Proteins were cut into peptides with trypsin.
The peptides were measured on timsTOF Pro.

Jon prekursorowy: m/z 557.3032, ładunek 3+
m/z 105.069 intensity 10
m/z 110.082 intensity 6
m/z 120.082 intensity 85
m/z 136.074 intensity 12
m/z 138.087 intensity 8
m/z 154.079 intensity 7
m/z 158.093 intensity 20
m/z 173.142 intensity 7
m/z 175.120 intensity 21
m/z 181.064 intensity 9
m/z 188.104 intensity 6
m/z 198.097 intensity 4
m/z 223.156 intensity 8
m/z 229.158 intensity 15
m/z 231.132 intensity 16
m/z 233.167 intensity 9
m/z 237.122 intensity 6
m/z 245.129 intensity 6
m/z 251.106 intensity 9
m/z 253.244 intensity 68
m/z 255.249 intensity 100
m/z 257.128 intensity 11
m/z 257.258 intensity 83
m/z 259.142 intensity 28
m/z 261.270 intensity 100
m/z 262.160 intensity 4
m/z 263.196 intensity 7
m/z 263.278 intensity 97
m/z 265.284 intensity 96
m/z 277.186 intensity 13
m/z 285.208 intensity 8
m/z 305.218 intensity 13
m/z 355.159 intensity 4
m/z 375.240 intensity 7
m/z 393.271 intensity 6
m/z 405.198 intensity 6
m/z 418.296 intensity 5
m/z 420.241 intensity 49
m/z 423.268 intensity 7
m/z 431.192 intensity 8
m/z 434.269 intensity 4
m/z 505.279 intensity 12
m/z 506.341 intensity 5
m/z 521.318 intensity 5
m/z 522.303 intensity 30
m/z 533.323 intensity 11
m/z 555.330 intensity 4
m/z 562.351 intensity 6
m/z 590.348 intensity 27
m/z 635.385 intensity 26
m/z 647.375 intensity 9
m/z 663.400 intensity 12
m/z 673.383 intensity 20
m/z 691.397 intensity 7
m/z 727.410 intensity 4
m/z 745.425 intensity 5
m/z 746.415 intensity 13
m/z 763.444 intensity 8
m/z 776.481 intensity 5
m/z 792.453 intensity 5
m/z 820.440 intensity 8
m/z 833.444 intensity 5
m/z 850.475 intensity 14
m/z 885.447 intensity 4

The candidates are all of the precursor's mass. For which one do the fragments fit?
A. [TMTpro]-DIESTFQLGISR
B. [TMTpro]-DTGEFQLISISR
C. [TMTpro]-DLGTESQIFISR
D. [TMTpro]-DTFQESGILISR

It's C: [TMTpro]-DLGTESQIFISR. The b and y ion matches total 4 for A, 3 for B, 11 for C and 3 for D.

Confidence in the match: confident
Identified fragments:
- y1, 175.120
- y3, 375.240
- y4, 522.303
- y5, 635.385
- y6, 763.444
- y7, 850.475
- b1, 420.241
- b2, 533.323
- b3, 590.348
- b4, 691.397
- b5, 820.440
- y1-17, 158.093
- y2-17, 245.129
- y4-17, 505.279
- y6-18, 745.425
- y6-17, 746.415
- y7-17, 833.444
- b4-18, 673.383
- a3, 562.351
- a4, 663.400
- immonium F, 120.082